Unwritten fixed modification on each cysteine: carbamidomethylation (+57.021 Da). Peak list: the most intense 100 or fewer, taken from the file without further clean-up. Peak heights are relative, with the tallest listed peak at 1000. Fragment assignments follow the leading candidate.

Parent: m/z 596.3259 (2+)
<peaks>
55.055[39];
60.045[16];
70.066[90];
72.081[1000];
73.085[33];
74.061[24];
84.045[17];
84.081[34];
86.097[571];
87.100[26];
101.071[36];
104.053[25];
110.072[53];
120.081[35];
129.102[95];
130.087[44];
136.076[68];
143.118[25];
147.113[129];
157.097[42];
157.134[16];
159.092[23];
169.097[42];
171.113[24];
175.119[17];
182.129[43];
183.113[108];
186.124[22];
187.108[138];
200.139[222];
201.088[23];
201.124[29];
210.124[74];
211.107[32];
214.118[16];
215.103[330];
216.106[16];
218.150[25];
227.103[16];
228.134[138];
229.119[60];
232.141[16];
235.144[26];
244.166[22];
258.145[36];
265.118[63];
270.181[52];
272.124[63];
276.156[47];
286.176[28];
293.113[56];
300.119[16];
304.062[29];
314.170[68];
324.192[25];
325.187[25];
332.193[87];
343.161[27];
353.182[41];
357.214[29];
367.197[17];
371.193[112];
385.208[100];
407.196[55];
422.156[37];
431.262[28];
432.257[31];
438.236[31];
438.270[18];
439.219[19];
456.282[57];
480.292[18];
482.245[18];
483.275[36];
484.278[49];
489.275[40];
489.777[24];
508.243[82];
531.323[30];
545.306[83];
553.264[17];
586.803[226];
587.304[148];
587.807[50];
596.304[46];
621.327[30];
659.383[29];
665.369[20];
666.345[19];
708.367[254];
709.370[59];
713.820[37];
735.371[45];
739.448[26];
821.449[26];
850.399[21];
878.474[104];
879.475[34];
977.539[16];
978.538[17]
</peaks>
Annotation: y_1+ +K (147.11), y_2+ +A (218.15), y_3+ +N (332.19), y_4+ +V (431.26), y_5+ +N (545.31), y_6+ +Y (708.37), y_7+ +I (821.45), y_8+ +G (878.47), y_9+ +V (977.54), y_9++ (489.28), b_2+ +VD (215.10), b_3+ +V (314.17), b_4+ +G (371.19), b_5+ +I (484.28), y_1-H2O+ (129.10), y_1-NH3+ (130.09), y_2-H2O+ (200.14), y_2-NH3+ (201.12), b_4-H2O+ (353.18), a_2+ (187.11), a_3+ (286.18), a_5+ (456.28), int(GI-CO) (143.12), int(VG) (157.10), int(GI) (171.11), int(NV-CO) (186.12), int(NV) (214.12), int(VGI) (270.18), int(DVG) (272.12), int(DVGI) (385.21), imm(V) (72.08), imm(K-NH3) (84.08), imm(L/I) (86.10), imm(Y) (136.08), imm(V) M+1 (73.09), imm(L/I) M+1 (87.10), b_2+ M+1 (216.11), y_9++ M+1 (489.78), y_6+ M+1 (709.37), y_8+ M+1 (879.48), y_9+ M+1 (978.54)
Likeliest peptide: VDVGIYNVNAK (0.90)
Modifications: none; Elemental formula: C53H86N14O17; Theoretical neutral mass: 1190.6295 Da; Mass error: +6.5 ppm; Observed mass: 1190.637 Da; Residues the ladder does not order: V1-D2
Likely also present: QVLDNLTMEK, 2+, precursor 595.81. Ions: b_2+ (228.13), y_2+ (276.16), y_3+ (407.20), y_4+ (508.24), y_5+ (621.33), y_6+ (735.37), y_7+ (850.40)

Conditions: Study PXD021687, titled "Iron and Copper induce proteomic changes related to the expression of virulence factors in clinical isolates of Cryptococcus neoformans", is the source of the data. Sample species: Cryptococcus neoformans VNI. Conditions of this sample: strain: clinical isolate 2807 (VNI); material: cytoplasmic protein extract of yeast cells; medium: minimal medium. The protease used was trypsin. Acquired on Q Exactive HF.